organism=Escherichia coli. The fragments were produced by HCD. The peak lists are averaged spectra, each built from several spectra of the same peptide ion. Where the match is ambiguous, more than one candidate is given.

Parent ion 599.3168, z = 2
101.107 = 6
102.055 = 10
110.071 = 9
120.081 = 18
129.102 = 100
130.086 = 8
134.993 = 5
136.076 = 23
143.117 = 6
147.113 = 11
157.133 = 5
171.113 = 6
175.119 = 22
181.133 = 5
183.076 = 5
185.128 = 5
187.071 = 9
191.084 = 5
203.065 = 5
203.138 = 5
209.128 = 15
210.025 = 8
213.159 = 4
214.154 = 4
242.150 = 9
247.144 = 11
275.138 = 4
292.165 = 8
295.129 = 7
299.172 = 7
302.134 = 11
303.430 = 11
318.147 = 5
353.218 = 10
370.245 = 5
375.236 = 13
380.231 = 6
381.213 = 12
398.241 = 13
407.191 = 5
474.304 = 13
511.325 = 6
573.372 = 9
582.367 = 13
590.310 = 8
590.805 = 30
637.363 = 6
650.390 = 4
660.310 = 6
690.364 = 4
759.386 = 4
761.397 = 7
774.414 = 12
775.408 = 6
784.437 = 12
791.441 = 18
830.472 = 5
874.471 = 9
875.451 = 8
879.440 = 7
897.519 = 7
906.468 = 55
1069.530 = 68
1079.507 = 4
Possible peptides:
1) KYDW[+31.9898]VVSLR: 99%
Modified residues: dioxidation on W4; Elemental formula: C55H84N14O16; Matched intensity: 40%; Bonds covered: 7 of 8; Protein: GMP synthase [glutamine-hydrolyzing] (guaA, P04079); Protein's organism: Escherichia coli
Annotated peaks:
a1 101.107
immonium Y 136.076
y1 175.119
b2-NH3 275.138
b2 292.165
y3 375.236
b3 407.191
y4 474.304
y5 573.372
precursor-H2O++ 590.310
precursor-NH3++ 590.805
y6-NH3 774.414
y6-NH3 M+1 775.408
y6 791.441
y7 906.468
y8 1069.530